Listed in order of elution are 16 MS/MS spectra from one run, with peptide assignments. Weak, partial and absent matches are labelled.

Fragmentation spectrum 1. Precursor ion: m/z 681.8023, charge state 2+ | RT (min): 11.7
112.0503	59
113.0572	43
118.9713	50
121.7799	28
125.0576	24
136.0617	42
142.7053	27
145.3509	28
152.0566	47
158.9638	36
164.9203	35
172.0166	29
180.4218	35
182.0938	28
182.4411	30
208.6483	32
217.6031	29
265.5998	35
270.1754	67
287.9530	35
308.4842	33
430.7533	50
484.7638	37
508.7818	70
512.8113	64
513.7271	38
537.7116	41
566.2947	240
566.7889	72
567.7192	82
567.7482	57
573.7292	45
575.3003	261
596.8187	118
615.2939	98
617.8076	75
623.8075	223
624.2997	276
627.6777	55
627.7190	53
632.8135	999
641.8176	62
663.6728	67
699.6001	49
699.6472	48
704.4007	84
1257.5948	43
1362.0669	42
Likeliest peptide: (+304.21)-RQDRSS(+79.97)DD
Posterior probability: 30%
Runners-up: (+304.21)-RQDRS(+79.97)SDD (30%)
Measured neutral mass: 1361.590 Da
Annotation under the best match: 704.4007 = b3, 430.7533 = b4++, 615.2939 = b7++, 508.7818 = b6-H3PO4++, 566.2947 = b7-H3PO4++, 632.8135 = precursor-H3PO4++

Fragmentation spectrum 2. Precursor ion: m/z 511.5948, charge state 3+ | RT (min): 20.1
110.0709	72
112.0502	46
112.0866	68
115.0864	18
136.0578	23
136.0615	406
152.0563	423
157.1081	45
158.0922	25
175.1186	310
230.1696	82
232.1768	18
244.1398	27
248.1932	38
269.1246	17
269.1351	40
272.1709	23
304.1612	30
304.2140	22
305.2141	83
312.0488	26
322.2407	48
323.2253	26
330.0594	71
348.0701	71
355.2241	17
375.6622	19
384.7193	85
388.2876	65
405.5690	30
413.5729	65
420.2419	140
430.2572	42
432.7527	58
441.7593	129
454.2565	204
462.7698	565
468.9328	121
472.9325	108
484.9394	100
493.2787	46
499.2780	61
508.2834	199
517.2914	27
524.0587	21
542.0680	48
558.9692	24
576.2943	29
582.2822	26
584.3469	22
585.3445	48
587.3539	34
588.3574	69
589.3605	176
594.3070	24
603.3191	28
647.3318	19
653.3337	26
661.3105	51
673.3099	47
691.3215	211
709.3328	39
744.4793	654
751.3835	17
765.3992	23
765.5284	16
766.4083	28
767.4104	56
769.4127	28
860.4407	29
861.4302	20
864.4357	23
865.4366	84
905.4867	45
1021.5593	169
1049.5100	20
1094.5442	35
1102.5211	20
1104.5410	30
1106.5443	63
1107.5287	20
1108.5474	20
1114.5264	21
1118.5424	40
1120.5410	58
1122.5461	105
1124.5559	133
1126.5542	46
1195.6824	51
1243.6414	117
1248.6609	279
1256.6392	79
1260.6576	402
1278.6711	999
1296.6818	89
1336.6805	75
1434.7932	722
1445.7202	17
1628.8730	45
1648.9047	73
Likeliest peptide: unknown
Measured neutral mass: 1531.763 Da

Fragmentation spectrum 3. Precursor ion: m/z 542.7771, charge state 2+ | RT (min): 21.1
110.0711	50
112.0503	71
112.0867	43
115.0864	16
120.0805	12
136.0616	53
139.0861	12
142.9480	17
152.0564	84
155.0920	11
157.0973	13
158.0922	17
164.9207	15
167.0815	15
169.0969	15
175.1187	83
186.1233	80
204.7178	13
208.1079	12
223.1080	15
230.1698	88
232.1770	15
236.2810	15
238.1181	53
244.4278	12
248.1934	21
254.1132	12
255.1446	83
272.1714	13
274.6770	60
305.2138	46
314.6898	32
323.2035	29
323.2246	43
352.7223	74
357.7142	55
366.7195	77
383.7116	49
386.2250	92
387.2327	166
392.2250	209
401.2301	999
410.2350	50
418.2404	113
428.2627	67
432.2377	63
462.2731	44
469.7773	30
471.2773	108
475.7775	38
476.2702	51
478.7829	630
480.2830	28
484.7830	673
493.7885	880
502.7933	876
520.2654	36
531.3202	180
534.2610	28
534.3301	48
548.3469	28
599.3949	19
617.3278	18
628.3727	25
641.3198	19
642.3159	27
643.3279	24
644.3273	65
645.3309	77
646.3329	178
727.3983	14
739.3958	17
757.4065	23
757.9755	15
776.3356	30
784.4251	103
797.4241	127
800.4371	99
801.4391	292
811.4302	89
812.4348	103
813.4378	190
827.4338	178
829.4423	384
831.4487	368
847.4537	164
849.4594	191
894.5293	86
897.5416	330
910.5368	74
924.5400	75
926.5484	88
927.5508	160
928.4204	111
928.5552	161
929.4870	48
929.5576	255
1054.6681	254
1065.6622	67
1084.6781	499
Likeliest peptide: (+304.21)-GNT(+79.97)GVPR
Posterior probability: 35%
Measured neutral mass: 1083.540 Da
Annotation: 175.1187 = y1, 272.1714 = y2, 428.2627 = y4, 476.2702 = b2, 158.0922 = y1-NH3, 255.1446 = y2-NH3, 493.7885 = precursor-H3PO4++, 534.2610 = precursor-NH3++, 112.0867 = imm(R-NH3), 305.2138 = intact tag

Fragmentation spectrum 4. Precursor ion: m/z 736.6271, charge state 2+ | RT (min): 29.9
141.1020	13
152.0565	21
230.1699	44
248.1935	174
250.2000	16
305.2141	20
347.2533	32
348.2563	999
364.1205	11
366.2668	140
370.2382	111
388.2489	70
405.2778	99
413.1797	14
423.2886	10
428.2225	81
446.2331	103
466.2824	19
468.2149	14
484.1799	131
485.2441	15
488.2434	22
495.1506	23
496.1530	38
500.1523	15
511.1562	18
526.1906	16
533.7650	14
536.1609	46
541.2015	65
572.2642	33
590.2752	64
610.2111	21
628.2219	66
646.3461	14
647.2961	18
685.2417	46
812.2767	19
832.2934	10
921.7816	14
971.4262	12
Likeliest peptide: not identified
Measured neutral mass: 1471.240 Da

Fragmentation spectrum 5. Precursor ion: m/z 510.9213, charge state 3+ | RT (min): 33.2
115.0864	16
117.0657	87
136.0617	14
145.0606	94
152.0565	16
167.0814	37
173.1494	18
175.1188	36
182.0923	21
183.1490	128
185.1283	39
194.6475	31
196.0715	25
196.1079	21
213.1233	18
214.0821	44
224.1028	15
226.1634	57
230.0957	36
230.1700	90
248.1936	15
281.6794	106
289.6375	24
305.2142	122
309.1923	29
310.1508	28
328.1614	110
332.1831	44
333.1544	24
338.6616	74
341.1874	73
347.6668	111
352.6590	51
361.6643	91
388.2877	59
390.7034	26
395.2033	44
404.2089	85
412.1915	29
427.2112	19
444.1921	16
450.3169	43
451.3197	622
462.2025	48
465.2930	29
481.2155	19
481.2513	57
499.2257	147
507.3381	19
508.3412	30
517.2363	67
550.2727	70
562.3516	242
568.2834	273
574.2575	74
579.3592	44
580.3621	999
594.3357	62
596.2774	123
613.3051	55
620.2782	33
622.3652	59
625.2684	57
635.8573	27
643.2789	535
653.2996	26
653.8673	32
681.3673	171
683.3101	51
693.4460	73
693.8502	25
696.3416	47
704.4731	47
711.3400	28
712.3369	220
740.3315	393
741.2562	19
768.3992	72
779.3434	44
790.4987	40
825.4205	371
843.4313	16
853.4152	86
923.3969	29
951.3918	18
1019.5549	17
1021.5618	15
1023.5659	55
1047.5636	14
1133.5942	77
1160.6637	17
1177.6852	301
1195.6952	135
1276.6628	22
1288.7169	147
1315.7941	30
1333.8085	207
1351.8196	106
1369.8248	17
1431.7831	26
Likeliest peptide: (+42.01)-SM(+15.99)PYGM(+15.99)PLEK(+304.21)
Posterior probability: 25%
Measured neutral mass: 1529.742 Da
Annotation: 451.3197 = y1, 226.1634 = y1++, 580.3621 = y2, 693.4460 = y3, 790.4987 = y4, 741.2562 = b6, 951.3918 = b8, 562.3516 = y2-H2O, 281.6794 = y2-H2O++, 923.3969 = a8, 305.2142 = intact tag

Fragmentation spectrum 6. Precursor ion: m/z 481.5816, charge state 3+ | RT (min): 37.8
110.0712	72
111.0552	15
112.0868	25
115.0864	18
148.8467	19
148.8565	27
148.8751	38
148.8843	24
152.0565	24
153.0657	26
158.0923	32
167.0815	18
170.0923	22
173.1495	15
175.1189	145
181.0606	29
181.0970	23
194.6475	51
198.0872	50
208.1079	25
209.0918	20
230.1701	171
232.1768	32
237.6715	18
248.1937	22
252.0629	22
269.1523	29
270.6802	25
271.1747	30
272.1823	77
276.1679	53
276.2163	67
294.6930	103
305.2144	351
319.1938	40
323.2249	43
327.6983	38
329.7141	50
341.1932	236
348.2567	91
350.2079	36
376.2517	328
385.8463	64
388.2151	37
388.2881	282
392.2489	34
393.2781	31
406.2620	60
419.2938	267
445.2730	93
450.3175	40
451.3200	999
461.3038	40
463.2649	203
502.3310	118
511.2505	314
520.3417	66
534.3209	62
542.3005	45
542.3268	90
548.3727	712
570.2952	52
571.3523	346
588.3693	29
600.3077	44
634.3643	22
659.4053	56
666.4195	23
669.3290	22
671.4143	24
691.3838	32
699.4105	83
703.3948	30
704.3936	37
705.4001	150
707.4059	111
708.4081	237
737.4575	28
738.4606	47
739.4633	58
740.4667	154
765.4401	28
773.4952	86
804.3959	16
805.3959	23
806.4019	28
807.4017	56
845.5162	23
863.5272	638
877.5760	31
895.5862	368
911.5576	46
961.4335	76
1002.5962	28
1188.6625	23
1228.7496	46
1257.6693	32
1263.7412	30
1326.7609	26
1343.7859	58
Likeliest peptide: unidentified
Measured neutral mass: 1441.723 Da

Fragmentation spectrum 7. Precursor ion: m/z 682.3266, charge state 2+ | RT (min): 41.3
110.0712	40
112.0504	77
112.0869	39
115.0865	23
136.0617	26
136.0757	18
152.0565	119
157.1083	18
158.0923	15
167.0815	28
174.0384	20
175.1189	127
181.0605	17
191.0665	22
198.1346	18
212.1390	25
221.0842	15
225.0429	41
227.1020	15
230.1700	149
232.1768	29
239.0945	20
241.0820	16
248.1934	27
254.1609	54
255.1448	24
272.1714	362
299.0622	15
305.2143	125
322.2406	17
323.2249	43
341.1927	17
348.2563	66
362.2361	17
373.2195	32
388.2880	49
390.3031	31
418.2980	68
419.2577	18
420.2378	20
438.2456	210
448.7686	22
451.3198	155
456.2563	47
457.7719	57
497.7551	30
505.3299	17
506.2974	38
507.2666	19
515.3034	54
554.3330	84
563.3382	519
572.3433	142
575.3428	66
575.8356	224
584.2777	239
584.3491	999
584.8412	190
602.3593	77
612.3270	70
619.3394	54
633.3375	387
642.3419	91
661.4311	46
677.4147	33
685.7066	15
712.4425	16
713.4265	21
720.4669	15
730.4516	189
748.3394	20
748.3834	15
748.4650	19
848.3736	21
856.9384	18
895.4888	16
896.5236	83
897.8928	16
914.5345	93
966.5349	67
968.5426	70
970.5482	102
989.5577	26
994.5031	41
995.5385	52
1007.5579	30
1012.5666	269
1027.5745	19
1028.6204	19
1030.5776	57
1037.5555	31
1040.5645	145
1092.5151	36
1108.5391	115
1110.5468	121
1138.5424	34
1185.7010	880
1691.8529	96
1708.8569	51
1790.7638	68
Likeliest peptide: (+304.21)-LSRS(+79.97)PS(+79.97)PR
Posterior probability: 95%
Protein match: Serine and arginine-rich splicing factor 11 (Srsf11, E9Q6E5) | Measured neutral mass: 1362.639 Da
Annotation: 175.1189 = y1, 272.1714 = y2, 418.2980 = b1, 505.3299 = b2, 661.4311 = b3, 157.1083 = y1-H2O, 158.0923 = y1-NH3, 254.1609 = y2-H2O, 255.1448 = y2-NH3, 341.1927 = y3-H3PO4, 438.2456 = y4-H3PO4, 848.3736 = y7-H3PO4, 730.4516 = b4-H3PO4, 994.5031 = b6-H3PO4, 497.7551 = b6-H3PO4++, 390.3031 = a1, 633.3375 = precursor-H3PO4++, 112.0869 = imm(R-NH3), 305.2143 = intact tag

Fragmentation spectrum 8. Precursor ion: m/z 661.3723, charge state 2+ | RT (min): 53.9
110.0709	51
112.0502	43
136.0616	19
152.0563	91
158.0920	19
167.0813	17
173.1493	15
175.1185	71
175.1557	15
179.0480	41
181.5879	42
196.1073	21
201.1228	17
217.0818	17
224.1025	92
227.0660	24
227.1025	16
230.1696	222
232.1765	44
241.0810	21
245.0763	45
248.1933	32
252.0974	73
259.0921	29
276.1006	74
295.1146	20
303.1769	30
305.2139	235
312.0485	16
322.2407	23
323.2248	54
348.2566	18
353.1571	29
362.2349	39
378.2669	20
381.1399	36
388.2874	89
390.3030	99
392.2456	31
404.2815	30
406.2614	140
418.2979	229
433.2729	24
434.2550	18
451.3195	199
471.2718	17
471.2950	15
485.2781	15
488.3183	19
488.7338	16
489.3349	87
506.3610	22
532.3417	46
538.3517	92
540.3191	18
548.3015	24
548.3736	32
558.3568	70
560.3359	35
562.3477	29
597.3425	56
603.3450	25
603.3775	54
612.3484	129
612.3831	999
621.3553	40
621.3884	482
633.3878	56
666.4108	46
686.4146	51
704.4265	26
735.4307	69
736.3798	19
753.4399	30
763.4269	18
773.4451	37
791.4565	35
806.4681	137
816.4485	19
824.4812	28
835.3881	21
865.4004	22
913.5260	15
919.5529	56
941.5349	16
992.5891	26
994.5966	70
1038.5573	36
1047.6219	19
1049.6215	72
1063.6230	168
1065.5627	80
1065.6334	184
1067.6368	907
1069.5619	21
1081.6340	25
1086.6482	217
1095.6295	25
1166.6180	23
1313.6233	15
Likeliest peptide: (+304.21)-VGATAS(+79.97)K(+304.21)
Posterior probability: 45%
Runners-up: (+304.21)-VGAT(+79.97)ASK(+304.21) (10%)
Measured neutral mass: 1320.730 Da
Annotation under the best match: 451.3195 = y1, 404.2815 = b1, 532.3417 = b3, 633.3878 = b4, 704.4265 = b5, 686.4146 = b5-H2O, 773.4451 = b6-H3PO4, 612.3831 = precursor-H3PO4++, 305.2139 = intact tag

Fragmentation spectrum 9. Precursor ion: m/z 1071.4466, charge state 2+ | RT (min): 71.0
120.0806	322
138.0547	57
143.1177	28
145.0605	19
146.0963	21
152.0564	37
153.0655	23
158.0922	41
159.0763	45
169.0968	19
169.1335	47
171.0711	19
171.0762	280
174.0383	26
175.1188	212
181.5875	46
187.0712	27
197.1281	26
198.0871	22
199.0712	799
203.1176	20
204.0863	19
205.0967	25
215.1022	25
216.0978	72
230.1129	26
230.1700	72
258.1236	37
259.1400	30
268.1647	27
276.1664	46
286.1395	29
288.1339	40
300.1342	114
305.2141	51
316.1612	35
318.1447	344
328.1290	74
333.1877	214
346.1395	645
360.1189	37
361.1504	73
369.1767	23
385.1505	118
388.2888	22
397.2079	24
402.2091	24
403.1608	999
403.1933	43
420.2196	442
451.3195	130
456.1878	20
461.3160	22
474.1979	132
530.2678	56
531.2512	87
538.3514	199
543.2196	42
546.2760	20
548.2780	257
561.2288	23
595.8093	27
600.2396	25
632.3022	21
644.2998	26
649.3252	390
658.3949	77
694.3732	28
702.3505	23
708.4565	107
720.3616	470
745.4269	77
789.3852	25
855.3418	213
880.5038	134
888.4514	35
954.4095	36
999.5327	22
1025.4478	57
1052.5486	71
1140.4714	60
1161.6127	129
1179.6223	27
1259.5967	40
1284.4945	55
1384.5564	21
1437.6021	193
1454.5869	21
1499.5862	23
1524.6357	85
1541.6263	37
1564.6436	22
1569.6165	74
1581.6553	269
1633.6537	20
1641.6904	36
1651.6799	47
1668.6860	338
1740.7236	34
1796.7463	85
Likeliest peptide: unassigned
Measured neutral mass: 2140.879 Da

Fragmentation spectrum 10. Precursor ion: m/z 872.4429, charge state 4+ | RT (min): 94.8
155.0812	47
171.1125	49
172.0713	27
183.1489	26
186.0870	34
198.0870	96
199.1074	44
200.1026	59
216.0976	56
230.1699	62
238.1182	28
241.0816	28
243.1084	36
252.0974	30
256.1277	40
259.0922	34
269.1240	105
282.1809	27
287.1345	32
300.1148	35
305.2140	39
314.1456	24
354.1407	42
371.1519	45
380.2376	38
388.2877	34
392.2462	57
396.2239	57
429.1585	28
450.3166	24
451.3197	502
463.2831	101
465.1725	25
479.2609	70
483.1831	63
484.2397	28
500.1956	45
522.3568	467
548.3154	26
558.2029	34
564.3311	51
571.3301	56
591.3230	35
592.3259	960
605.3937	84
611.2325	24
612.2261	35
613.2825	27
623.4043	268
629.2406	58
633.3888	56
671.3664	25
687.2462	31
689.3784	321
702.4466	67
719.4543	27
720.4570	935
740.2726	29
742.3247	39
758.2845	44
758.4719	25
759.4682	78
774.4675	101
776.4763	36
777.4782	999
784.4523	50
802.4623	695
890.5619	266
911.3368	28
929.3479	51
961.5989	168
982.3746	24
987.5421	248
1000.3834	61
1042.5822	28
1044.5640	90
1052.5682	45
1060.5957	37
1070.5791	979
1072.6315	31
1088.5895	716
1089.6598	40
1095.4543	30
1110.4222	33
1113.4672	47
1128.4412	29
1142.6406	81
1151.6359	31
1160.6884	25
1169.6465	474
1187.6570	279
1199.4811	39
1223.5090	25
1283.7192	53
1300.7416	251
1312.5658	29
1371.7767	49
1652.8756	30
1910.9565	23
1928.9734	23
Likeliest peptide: (+304.21)-SAEPLANTVLAS(+79.97)ETEEEGNAQALGPTAK(+304.21)
Posterior probability: 70%
Runners-up: (+304.21)-SAEPLANTVLASET(+79.97)EEEGNAQALGPTAK(+304.21) (25%)
Protein match: Treacle protein (Tcof1, O08784) | Measured neutral mass: 3485.742 Da
Annotation under the best match: 451.3197 = y1, 522.3568 = y2, 623.4043 = y3, 720.4570 = y4, 777.4782 = y5, 890.5619 = y6, 961.5989 = y7, 1089.6598 = y8, 1160.6884 = y9, 392.2462 = b1, 463.2831 = b2, 592.3259 = b3, 689.3784 = b4, 802.4623 = b5, 987.5421 = b7, 1088.5895 = b8, 1187.6570 = b9, 1300.7416 = b10, 1371.7767 = b11, 605.3937 = y3-H2O, 702.4466 = y4-H2O, 759.4682 = y5-H2O, 380.2376 = y5-H2O++, 1072.6315 = y8-NH3, 671.3664 = b4-H2O, 784.4523 = b5-H2O, 1070.5791 = b8-H2O, 1169.6465 = b9-H2O, 1283.7192 = b10-NH3, 1928.9734 = b16-H3PO4, 564.3311 = a3, 774.4675 = a5, 1060.5957 = a8, 155.0812 = internal GP, 171.1125 = internal LG, 172.0713 = internal GN, 186.0870 = internal AN, 198.0870 = internal NT-H2O, 199.1074 = internal PT, 200.1026 = internal AQ, 216.0976 = internal NT, 238.1182 = internal GPT-H2O, 241.0816 = internal EE-H2O, 243.1084 = internal GNA, 256.1277 = internal GPT, 259.0922 = internal EE, 269.1240 = internal ANT-H2O, 282.1809 = internal PLA, 287.1345 = internal ANT, 314.1456 = internal NAQ, 396.2239 = internal PLAN, 305.2140 = intact tag

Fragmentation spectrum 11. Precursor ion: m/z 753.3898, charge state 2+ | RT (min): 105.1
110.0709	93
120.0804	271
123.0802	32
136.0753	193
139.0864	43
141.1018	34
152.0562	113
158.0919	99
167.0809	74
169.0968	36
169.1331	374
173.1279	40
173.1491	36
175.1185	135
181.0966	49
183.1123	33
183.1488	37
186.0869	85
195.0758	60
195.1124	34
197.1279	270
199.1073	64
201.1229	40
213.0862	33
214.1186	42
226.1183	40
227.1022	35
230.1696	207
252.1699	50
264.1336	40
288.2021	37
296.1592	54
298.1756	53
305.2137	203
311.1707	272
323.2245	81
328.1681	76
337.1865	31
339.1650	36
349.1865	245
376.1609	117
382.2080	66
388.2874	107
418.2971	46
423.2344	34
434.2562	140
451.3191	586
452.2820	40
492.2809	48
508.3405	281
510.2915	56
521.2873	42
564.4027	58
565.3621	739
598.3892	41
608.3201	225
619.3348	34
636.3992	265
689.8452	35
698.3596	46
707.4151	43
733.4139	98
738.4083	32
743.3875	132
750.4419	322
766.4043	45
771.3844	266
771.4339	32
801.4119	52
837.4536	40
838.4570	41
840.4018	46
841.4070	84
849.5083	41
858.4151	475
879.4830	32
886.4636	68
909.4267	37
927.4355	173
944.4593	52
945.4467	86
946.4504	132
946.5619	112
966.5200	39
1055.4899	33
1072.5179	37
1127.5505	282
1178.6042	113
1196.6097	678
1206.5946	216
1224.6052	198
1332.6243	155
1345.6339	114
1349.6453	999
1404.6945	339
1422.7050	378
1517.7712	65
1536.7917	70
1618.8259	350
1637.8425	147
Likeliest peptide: not identified
Measured neutral mass: 1504.765 Da

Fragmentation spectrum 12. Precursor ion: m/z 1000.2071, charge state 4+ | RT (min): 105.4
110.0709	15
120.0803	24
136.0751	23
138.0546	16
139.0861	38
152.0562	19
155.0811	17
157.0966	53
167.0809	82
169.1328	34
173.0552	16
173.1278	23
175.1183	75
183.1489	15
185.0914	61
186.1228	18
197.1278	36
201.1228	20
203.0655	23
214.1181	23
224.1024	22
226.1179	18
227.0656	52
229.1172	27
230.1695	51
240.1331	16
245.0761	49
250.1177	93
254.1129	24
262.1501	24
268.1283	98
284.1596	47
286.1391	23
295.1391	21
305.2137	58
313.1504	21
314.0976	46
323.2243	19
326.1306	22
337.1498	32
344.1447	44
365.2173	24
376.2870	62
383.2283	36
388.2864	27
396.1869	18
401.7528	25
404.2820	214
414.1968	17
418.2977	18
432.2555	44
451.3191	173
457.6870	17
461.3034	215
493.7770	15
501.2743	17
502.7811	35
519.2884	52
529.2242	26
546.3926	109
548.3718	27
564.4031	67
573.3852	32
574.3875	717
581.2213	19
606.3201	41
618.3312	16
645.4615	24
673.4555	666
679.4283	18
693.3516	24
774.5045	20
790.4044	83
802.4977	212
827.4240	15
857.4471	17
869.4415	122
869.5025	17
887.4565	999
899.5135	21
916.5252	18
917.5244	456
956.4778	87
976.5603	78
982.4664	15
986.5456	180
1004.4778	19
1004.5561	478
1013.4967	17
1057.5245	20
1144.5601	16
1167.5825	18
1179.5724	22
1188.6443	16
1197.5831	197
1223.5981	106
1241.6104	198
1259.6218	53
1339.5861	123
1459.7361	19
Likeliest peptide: no peptide assigned
Measured neutral mass: 3996.799 Da

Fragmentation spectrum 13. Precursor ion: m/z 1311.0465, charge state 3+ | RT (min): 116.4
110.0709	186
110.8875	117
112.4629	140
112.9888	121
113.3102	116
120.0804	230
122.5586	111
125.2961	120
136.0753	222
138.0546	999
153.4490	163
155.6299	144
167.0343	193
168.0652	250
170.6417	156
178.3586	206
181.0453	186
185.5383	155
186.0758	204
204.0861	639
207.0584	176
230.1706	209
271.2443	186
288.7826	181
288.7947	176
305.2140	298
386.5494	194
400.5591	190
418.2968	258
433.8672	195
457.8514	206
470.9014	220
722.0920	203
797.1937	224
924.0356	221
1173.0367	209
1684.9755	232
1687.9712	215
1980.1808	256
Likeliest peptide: unassigned
Measured neutral mass: 3930.118 Da

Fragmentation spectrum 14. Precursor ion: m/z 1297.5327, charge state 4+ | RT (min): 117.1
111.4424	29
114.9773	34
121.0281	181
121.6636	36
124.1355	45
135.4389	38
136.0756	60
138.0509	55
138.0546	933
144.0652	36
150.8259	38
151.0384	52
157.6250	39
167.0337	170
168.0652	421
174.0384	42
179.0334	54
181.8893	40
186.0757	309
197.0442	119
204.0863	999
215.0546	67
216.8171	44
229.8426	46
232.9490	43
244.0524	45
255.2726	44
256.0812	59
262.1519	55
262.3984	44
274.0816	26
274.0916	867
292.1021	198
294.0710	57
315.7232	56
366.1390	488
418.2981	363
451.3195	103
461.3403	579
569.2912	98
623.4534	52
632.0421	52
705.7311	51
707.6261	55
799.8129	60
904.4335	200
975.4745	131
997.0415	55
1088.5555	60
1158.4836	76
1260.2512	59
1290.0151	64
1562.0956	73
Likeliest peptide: no peptide assigned
Measured neutral mass: 5186.102 Da

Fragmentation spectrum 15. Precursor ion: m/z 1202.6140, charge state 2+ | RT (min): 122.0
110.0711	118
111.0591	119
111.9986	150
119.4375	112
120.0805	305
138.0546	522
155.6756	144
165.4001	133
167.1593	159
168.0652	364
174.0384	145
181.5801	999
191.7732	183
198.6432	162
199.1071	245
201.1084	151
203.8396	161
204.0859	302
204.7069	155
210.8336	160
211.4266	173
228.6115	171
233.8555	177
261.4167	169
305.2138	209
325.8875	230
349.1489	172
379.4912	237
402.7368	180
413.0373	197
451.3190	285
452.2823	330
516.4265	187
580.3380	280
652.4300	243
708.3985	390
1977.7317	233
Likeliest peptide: no peptide assigned
Measured neutral mass: 2403.213 Da

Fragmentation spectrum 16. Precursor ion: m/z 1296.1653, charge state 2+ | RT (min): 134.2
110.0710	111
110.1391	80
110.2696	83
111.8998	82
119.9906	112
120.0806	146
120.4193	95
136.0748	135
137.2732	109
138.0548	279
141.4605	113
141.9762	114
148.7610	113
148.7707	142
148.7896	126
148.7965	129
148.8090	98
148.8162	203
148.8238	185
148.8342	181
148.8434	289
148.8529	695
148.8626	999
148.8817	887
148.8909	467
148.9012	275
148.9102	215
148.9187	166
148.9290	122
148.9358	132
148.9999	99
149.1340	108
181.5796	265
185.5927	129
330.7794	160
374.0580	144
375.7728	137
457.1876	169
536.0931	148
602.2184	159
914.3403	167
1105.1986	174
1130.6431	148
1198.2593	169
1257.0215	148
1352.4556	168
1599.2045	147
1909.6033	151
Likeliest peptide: no reliable match
Measured neutral mass: 2590.316 Da

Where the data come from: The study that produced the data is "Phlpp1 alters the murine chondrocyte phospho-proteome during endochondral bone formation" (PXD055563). The sample material stems from Mus musculus. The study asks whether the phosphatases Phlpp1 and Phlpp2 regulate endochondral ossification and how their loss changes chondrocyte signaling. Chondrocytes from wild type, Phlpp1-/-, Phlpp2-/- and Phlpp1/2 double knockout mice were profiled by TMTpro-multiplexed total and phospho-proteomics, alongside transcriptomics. Recorded for this sample: material: chondrocytes; extract: phosphopeptide enriched (Fe-NTA); fraction: 03. Proteins were cut into peptides with trypsin. Acquisition instrument: Orbitrap Fusion Lumos.